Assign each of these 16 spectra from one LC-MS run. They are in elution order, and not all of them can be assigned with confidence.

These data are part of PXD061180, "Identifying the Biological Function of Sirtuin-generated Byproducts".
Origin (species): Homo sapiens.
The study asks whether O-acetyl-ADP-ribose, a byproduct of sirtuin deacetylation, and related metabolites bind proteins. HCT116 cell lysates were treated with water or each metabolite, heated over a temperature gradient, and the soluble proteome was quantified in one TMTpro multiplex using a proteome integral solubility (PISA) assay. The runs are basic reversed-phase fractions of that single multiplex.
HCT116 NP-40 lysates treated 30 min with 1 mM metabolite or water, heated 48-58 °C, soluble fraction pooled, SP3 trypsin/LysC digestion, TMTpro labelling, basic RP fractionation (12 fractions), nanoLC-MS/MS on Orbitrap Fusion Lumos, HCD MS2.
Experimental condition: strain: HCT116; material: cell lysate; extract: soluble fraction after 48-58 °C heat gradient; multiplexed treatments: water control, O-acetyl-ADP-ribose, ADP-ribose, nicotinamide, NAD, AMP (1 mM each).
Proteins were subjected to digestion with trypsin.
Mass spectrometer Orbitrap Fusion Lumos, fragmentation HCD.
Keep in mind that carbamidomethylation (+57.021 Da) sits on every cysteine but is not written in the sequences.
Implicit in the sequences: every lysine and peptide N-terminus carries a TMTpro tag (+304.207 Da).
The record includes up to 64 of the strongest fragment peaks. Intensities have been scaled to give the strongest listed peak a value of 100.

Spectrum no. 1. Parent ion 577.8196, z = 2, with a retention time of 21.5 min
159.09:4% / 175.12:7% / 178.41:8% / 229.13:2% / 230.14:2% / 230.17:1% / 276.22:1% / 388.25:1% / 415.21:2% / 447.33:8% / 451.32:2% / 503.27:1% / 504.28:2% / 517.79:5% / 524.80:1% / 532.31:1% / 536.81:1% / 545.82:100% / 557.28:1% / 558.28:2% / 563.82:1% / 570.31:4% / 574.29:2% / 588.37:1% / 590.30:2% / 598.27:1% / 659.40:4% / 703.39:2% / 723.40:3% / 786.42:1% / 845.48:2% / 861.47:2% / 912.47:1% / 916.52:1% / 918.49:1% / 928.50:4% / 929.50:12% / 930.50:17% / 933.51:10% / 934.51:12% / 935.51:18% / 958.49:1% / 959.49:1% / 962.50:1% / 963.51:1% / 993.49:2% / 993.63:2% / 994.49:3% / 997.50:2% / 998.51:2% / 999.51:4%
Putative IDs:
1. M(ox)ISAWAR 90%
Modified residues: oxidation on M1 | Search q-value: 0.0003 | Organism: Homo sapiens
Explained peaks: 159.09 imm. W; 175.12 y1; 229.13 y2-NH3; 415.21 y3-NH3; 503.27 y4; 545.82 precursor-CH4SO++; 588.37 b3-CH4SO; 590.30 y5; 659.40 b4-CH4SO; 703.39 y6; 723.40 b4; 845.48 b5-CH4SO; 916.52 b6-CH4SO; 962.50 b6-H2O; 963.51 b6-H2O iso1

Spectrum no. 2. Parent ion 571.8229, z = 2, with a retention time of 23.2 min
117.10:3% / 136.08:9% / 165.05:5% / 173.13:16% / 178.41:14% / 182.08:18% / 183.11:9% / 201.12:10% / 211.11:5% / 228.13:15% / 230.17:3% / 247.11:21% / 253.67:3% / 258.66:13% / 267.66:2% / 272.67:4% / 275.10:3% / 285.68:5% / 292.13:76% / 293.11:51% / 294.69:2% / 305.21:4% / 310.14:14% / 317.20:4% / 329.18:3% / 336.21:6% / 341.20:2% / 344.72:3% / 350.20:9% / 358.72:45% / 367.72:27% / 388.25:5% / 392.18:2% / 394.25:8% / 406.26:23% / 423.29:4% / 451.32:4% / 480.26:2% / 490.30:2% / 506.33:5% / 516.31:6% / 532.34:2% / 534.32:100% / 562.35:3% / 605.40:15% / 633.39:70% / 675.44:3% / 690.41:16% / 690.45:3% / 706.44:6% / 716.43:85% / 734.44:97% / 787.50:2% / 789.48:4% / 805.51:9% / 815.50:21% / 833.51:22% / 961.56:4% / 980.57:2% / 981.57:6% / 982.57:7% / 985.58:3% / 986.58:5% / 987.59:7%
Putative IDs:
1. TQVTVQY 99%
Modified residues: only the fixed ones | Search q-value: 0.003
Explained peaks: 136.08 imm. Y; 173.13 int(VT-CO); 182.08 y1; 183.11 int(VT-H2O); 201.12 int(VT); 228.13 int(QV); 292.13 y2-H2O; 293.11 y2-NH3; 305.21 whole tag; 310.14 y2; 329.18 int(QVT); 392.18 y3-NH3; 406.26 b1; 506.33 a2; 516.31 b2-H2O; 534.32 b2; 605.40 a3; 633.39 b3; 706.44 a4; 716.43 b4-H2O; 734.44 b4; 805.51 a5; 815.50 b5-H2O; 833.51 b5; 961.56 b6

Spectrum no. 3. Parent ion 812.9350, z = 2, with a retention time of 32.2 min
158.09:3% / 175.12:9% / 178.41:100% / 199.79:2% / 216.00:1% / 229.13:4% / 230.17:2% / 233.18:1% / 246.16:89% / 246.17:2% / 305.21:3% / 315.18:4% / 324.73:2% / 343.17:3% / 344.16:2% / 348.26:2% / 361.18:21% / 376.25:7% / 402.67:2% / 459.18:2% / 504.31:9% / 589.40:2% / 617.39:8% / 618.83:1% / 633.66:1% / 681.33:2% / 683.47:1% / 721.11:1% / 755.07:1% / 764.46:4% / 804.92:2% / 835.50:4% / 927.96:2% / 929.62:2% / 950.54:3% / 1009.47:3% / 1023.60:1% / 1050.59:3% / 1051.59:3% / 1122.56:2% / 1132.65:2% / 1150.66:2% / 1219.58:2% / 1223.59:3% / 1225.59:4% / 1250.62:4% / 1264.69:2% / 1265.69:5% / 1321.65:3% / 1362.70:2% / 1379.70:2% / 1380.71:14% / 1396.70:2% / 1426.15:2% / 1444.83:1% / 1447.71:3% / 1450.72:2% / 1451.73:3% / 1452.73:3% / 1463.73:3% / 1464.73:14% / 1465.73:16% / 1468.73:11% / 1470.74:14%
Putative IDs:
1. AQIFANTVDN(deam)AR 99%
Modified residues: deamidation on N10 | Organism: Homo sapiens
Explained peaks: 158.09 y1-NH3; 175.12 y1; 229.13 y2-NH3; 246.16 y2; 305.21 whole tag; 343.17 y3-H2O; 344.16 y3-NH3; 348.26 a1; 361.18 y3; 376.25 b1; 459.18 y4-NH3; 504.31 b2; 589.40 a3; 617.39 b3; 764.46 b4; 835.50 b5; 1050.59 b7; 1051.59 b7 iso1; 1264.69 b9; 1362.70 b10-NH3; 1379.70 b10

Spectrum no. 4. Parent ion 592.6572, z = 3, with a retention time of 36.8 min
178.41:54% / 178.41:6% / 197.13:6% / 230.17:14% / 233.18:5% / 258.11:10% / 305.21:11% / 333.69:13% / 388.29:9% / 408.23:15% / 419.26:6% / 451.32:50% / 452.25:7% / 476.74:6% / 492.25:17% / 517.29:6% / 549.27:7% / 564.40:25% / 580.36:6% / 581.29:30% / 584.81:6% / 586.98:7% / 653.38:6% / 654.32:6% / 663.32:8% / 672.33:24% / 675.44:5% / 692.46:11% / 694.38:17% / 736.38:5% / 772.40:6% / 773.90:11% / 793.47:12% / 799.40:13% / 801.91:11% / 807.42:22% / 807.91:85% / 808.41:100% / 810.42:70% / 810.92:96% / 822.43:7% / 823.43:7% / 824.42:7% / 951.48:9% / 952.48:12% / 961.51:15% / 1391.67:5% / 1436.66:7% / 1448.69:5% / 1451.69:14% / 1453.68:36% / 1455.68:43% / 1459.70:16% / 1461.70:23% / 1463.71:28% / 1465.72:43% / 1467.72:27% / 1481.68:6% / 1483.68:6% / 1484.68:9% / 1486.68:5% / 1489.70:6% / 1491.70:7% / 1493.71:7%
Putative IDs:
1. NQWIDNVEK + a sodium ion in place of a proton (+21.982 Da) (site open) 40%
Explained peaks: 305.21 whole tag; 419.26 b1; 451.32 y1; 580.36 y2; 586.98 precursor-NH3+++; 793.47 y4

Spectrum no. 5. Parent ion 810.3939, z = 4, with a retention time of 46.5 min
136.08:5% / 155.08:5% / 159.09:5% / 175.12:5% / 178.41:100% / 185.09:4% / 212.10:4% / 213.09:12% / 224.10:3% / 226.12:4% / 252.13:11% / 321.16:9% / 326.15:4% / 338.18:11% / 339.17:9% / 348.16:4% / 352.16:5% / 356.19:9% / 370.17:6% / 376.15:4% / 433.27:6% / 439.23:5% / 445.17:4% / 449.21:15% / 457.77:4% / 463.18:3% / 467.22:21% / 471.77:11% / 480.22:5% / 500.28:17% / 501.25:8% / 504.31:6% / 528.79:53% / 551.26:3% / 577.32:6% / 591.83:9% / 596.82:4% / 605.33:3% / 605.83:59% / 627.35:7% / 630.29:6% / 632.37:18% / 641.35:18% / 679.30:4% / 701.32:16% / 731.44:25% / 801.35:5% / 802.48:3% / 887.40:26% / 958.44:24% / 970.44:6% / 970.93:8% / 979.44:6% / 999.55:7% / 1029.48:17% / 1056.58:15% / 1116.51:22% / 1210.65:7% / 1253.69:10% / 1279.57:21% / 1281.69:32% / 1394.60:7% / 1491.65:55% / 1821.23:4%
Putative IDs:
1. QAQVAT(-h2o)GGGPGAPPGSQPDYSAAWAEYYR 85%
Modified residues: dehydration on T6 | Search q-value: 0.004 | Organism: Homo sapiens
Explained peaks: 136.08 imm. Y; 155.08 int(AT(-h2o)); 159.09 imm. W; 175.12 y1; 185.09 int(PD-CO); 212.10 int(AT(-h2o)G); 213.09 int(PD); 226.12 int(QP); 252.13 int(PPG); 321.16 y2-NH3; 338.18 y2; 339.17 int(PPGS); 370.17 int(PGSQ); 376.15 int(PDY); 433.27 b1; 463.18 int(PDYS); 467.22 int(PPGSQ); 501.25 y3; 504.31 b2; 630.29 y4; 632.37 b3; 701.32 y5; 731.44 b4; 801.35 y13-H2O++; 802.48 b5; 887.40 y6; 958.44 y7; 970.44 y17-H2O++; 970.93 y17-NH3++; 979.44 y17++; 999.55 b8; 1029.48 y8; 1056.58 b9; 1116.51 y9; 1210.65 b11; 1253.69 a12; 1279.57 y10; 1281.69 b12; 1394.60 y11; 1491.65 y12

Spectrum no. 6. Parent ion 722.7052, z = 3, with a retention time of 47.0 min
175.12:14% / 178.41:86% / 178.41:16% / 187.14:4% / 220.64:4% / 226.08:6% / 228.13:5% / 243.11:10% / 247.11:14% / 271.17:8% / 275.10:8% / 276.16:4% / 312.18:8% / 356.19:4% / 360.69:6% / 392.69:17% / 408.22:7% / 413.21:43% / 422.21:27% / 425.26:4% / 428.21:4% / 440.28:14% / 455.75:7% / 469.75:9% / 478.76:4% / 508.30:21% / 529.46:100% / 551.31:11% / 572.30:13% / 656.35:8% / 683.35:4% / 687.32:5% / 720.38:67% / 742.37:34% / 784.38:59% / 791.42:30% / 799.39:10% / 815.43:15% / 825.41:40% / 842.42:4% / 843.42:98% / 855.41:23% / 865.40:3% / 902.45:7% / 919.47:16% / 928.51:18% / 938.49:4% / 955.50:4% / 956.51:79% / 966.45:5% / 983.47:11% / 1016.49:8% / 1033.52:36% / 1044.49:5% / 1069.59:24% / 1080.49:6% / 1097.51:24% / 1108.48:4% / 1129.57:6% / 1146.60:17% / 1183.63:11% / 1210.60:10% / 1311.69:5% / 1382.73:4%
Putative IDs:
1. Q(-nh3)YYTLLNQAPDM(ox)LHR 70%
Explained peaks: 175.12 y1; 228.13 int(LN); 243.11 int(NQ); 312.18 y2; 356.19 int(LNQ); 360.69 y6-CH4SO++; 392.69 y6++; 425.26 y3; 428.21 y7++; 508.30 y4-CH4SO; 551.31 a2; 572.30 y4; 687.32 y5; 720.38 y6-CH4SO; 742.37 b3; 784.38 y6; 791.42 y7-CH4SO; 815.43 a4; 825.41 b4-H2O; 843.42 b4; 855.41 y7; 919.47 y8-CH4SO; 928.51 a5; 938.49 b5-H2O; 956.51 b5; 966.45 y8-NH3; 983.47 y8; 1033.52 y9-CH4SO; 1069.59 b6; 1080.49 y9-NH3; 1097.51 y9; 1146.60 y10-CH4SO; 1183.63 b7; 1210.60 y10; 1311.69 b8; 1382.73 b9

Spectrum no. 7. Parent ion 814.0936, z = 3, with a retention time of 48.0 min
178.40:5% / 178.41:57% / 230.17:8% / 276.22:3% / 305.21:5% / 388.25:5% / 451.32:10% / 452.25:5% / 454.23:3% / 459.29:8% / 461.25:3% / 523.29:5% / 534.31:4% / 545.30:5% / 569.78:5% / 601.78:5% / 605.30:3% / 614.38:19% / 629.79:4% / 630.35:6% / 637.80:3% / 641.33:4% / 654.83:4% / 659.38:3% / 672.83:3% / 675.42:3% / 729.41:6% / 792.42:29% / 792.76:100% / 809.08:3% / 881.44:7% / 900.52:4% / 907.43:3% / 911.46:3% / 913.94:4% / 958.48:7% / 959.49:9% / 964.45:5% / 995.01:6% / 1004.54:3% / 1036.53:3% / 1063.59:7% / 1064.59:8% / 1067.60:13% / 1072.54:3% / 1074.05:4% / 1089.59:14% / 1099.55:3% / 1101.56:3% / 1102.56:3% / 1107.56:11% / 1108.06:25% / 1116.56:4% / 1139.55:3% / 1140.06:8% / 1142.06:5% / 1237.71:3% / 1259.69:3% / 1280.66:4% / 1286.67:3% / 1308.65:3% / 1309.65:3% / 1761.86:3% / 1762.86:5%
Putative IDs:
1. GPSGCSGGPNTVYLQVVAAGSR selected as M+2 75%
Explained peaks: 305.21 whole tag; 459.29 b2; 461.25 y5; 523.29 y10-H2O++; 659.38 y7; 900.52 y9; 907.43 b7; 964.45 b8; 1063.59 y10; 1064.59 y10 iso1; 1761.86 b15-H2O; 1762.86 b15-H2O iso1

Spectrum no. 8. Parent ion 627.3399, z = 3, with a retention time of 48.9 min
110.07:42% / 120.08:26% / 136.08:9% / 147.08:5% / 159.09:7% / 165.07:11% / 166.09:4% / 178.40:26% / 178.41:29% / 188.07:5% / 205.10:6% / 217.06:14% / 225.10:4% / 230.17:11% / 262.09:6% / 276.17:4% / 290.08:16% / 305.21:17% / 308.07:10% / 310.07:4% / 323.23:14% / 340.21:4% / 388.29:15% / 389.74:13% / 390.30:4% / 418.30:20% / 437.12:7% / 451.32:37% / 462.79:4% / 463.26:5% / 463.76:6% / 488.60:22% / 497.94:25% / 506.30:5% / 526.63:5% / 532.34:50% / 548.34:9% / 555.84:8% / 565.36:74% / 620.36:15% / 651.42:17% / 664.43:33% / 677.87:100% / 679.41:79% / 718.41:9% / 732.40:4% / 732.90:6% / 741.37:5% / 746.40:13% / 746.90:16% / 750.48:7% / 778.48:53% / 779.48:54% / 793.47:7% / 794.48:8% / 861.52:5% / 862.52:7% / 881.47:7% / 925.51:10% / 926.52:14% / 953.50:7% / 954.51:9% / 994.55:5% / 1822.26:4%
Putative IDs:
1. INFVM(ox)CEVNK selected as M+2 90%
Modified residues: oxidation on M5 | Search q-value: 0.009 | Organism: Homo sapiens
Explained peaks: 120.08 imm. F; 305.21 whole tag; 390.30 a1; 418.30 b1; 437.12 int(M(ox)CE); 451.32 y1; 532.34 b2; 548.34 y2-NH3; 565.36 y2; 651.42 a3; 664.43 y3; 679.41 b3; 750.48 a4; 778.48 b4; 779.48 b4 iso1; 793.47 y4; 794.48 y4 iso1; 861.52 b5-CH4SO; 862.52 b5-CH4SO iso1; 925.51 b5; 926.52 b5 iso1; 953.50 y5; 954.51 y5 iso1

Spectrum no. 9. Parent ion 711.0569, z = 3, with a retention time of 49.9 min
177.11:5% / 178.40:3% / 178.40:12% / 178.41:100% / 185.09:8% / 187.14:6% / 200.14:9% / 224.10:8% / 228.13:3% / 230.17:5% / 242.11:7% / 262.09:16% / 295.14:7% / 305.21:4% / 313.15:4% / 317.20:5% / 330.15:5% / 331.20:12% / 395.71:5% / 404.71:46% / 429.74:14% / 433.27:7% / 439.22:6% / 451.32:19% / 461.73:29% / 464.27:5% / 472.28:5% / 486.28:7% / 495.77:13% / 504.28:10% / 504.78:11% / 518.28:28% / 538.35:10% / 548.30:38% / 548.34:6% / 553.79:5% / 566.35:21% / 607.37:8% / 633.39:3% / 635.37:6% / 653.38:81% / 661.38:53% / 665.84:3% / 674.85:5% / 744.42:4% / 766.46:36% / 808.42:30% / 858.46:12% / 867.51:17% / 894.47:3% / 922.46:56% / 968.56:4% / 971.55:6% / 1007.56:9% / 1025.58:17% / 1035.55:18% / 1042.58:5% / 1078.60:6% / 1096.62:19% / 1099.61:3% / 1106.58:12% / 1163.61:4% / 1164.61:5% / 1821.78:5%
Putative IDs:
1. QDLM(ox)NIAGTTLSS(fo)K 85%
Modified residues: oxidation on M4 and formylation on S13 | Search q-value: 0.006 | Organism: Homo sapiens
Explained peaks: 200.14 int(NI-CO); 228.13 int(NI); 262.09 int(M(ox)N); 305.21 whole tag; 433.27 b1; 451.32 y1; 504.78 y7-NH3++; 548.30 b2; 548.34 y2-H2O; 566.35 y2; 633.39 a3; 635.37 y3-H2O; 653.38 y3; 661.38 b3; 744.42 b4-CH4SO; 766.46 y4; 808.42 b4; 858.46 b5-CH4SO; 867.51 y5; 894.47 a5; 922.46 b5; 968.56 y6; 971.55 b6-CH4SO; 1025.58 y7; 1035.55 b6; 1042.58 b7-CH4SO; 1078.60 y8-H2O; 1096.62 y8; 1099.61 b8-CH4SO; 1106.58 b7; 1163.61 b8; 1164.61 b8 iso1

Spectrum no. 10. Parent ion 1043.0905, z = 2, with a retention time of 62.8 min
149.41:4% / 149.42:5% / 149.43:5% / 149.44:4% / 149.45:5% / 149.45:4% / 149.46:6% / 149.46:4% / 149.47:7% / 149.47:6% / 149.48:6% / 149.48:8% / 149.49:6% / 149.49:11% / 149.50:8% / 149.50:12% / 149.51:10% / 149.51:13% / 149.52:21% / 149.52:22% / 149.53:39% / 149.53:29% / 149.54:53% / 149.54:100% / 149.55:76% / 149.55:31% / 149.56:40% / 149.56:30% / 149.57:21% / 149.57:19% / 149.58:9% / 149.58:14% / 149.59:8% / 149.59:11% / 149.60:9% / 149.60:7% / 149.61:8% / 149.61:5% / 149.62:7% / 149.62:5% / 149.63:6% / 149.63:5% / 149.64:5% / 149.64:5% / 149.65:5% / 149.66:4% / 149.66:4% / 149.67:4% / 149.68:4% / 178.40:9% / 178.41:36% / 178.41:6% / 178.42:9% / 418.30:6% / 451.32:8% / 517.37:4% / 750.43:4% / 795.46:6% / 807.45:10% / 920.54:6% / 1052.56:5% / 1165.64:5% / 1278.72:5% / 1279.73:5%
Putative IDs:
1. LVYDQELLGPSDK 90%
Modified residues: only the fixed ones | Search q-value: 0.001 | Organism: Homo sapiens
Explained peaks: 418.30 b1; 451.32 y1; 517.37 b2; 750.43 y4; 795.46 b4; 807.45 y5; 920.54 y6; 1052.56 b6; 1165.64 b7; 1278.72 b8; 1279.73 b8 iso1

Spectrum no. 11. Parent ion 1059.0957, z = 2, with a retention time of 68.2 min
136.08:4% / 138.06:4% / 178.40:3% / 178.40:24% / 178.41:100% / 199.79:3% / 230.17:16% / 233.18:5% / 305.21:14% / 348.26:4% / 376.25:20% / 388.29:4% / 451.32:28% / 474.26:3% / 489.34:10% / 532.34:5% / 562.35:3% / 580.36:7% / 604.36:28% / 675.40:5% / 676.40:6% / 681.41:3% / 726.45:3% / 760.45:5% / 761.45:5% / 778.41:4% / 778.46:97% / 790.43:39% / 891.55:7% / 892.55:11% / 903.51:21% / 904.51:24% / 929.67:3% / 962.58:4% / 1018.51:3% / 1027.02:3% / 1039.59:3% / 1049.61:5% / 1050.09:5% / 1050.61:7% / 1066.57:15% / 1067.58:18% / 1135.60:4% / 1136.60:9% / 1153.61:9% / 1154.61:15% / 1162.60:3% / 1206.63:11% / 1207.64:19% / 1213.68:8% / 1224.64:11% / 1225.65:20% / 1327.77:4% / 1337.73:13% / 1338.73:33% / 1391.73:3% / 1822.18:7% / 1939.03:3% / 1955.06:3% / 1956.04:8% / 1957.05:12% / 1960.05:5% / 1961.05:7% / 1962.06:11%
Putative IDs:
1. ALDADIYSAIPTEK selected as M+2 99%
Modified residues: only the fixed ones | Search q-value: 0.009 | Organism: Homo sapiens
Explained peaks: 136.08 imm. Y; 305.21 whole tag; 348.26 a1; 376.25 b1; 451.32 y1; 489.34 b2; 562.35 y2-H2O; 580.36 y2; 604.36 b3; 675.40 b4; 676.40 b4 iso1; 681.41 y3; 760.45 y4-H2O; 761.45 y4-H2O iso1; 778.46 y4; 790.43 b5; 891.55 y5; 892.55 y5 iso1; 903.51 b6; 904.51 b6 iso1; 962.58 y6; 1049.61 y7; 1050.61 y7 iso1; 1066.57 b7; 1067.58 b7 iso1; 1135.60 b8-H2O; 1136.60 b8-H2O iso1; 1153.61 b8; 1154.61 b8 iso1; 1206.63 b9-H2O; 1207.64 b9-H2O iso1; 1224.64 b9; 1225.65 b9 iso1; 1337.73 b10; 1338.73 b10 iso1

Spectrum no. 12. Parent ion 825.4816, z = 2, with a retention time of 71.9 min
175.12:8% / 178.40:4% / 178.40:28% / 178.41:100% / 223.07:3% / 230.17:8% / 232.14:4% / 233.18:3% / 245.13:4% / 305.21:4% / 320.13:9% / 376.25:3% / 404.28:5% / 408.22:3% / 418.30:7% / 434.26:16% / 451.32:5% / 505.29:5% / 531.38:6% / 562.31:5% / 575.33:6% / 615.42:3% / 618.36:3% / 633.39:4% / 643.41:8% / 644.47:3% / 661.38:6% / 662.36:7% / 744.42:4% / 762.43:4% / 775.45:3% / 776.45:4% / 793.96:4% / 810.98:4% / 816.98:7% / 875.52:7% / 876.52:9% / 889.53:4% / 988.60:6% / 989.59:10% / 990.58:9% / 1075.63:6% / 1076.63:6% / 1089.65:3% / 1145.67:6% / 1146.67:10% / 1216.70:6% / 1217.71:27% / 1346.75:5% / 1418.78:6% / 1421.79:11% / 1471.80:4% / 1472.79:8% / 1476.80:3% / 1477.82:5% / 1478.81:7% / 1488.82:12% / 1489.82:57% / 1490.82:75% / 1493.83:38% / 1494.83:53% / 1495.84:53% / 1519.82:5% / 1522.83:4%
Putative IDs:
1. EAGVTLISPFVGR 99%
Modified residues: only the fixed ones | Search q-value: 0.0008 | Organism: Homo sapiens
Explained peaks: 175.12 y1; 232.14 y2; 305.21 whole tag; 434.26 b1; 505.29 b2; 562.31 b3; 575.33 y5; 633.39 a4; 661.38 b4; 662.36 y6; 744.42 b5-H2O; 762.43 b5; 775.45 y7; 816.98 precursor-NH3++; 875.52 b6; 988.60 b7; 1075.63 b8; 1076.63 b8 iso1; 1145.67 y11; 1216.70 y12

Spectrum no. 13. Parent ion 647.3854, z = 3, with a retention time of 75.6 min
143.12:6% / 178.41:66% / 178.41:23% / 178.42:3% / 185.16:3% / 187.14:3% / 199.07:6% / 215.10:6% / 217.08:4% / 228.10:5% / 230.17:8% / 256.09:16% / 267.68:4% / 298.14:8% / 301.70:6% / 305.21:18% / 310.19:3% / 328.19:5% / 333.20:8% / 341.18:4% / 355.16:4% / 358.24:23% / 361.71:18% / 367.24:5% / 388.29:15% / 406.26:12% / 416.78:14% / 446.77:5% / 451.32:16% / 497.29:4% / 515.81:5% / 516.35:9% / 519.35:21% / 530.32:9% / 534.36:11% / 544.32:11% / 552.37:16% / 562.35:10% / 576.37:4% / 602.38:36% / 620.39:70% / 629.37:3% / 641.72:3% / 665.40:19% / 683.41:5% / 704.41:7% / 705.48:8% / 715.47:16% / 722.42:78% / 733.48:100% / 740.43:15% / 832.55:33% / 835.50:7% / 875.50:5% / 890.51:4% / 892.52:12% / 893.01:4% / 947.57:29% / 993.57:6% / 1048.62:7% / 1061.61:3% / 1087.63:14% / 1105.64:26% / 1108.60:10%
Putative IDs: unidentified

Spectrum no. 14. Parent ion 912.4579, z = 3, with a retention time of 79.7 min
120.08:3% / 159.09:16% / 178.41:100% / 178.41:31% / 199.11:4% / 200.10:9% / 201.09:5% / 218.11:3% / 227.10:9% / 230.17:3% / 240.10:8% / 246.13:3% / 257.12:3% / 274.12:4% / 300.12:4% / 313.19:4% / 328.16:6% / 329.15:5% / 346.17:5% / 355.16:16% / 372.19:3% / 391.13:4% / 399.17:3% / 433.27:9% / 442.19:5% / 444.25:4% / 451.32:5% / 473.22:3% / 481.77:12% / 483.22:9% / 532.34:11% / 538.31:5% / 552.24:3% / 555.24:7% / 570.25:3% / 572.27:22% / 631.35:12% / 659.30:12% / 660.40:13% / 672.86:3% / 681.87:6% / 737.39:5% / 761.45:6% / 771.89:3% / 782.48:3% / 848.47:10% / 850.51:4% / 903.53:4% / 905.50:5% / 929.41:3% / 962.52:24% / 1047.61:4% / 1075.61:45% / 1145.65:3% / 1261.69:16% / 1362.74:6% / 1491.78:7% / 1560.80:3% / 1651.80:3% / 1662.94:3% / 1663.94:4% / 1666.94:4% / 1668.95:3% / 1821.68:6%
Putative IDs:
1. QVQTSGGLWTECIAQLSPEQQA 99%
Modified residues: only the fixed ones | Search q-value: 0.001 | Organism: Homo sapiens
Explained peaks: 159.09 imm. W; 199.11 int(PE-CO); 200.10 y2-H2O; 201.09 y2-NH3; 218.11 y2; 227.10 int(PE); 246.13 int(CI-CO); 257.12 int(QQ); 274.12 int(CI); 313.19 int(IAQ); 328.16 y3-H2O; 329.15 y3-NH3; 346.17 y3; 355.16 int(PEQ); 391.13 int(TEC); 433.27 b1; 442.19 int(SPEQ); 473.22 int(CIAQ); 483.22 int(PEQQ); 532.34 b2; 555.24 y5-NH3; 572.27 y5; 659.30 y6; 660.40 b3; 761.45 b4; 848.47 b5; 905.50 b6; 962.52 b7; 1047.61 a8; 1075.61 b8; 1261.69 b9; 1362.74 b10; 1491.78 b11; 1651.80 b12

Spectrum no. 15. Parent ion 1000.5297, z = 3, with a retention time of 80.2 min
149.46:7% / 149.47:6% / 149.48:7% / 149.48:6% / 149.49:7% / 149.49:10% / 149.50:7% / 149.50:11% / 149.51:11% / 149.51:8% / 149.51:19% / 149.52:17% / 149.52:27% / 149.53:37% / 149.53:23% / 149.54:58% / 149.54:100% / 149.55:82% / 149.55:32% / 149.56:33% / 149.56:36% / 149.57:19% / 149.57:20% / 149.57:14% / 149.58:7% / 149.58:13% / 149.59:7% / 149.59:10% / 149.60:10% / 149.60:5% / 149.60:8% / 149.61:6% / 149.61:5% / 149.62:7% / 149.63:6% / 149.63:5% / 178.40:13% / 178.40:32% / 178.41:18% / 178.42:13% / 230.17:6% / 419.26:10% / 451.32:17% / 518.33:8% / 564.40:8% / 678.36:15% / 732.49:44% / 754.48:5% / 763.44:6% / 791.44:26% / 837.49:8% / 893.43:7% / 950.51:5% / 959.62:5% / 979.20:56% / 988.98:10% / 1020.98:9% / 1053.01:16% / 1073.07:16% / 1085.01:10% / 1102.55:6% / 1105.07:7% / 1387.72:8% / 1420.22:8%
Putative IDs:
1. NVCLPPEM(ox)EVALTEDQVPALK + a sodium ion in place of a proton (+21.982 Da) (site open) 40%
Explained peaks: 419.26 b1; 451.32 y1; 518.33 b2; 564.40 y2; 678.36 b3; 732.49 y4; 763.44 a4; 791.44 b4; 959.62 y6; 979.20 precursor-CH4SO+++; 1073.07 y17-CH4SO++; 1105.07 y17++

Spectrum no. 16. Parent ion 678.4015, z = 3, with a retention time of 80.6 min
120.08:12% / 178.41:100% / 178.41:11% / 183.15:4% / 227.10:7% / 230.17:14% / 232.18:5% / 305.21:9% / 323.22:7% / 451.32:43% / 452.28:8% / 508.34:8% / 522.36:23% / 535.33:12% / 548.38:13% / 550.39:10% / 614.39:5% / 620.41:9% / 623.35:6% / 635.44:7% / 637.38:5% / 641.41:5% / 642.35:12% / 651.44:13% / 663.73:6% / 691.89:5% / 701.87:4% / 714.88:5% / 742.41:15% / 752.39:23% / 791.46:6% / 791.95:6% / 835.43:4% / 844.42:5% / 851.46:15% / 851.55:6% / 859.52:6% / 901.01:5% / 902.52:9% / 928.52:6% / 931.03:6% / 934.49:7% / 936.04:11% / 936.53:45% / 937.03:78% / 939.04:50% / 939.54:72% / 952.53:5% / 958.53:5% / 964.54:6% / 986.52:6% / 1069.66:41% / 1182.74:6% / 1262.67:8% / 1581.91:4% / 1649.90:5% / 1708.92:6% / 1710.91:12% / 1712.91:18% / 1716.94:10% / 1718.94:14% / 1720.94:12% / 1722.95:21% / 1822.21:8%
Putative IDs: not identified